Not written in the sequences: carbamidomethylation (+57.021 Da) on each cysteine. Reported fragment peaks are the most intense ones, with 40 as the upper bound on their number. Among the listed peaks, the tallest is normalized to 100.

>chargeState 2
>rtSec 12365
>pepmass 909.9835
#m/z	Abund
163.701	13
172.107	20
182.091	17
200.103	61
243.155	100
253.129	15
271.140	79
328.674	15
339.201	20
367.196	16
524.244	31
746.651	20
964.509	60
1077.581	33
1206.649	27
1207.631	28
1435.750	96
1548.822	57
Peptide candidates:
* QAAITQEILEVVGGANAL + a sodium ion in place of a proton (+21.982 Da) (site open)	40%
Precursor neutral mass: 1817.952 Da
Matched peaks: 172.11 = a2, 182.09 = b2-H2O, 200.10 = b2, 253.13 = b3-H2O, 271.14 = b3, 367.20 = b4-NH3, 964.51 = y10, 1077.58 = y11, 1435.75 = y14, 1548.82 = y15

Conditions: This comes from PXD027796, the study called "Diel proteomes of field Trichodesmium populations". The digestion used trypsin. Acquisition was done on Q Exactive HF.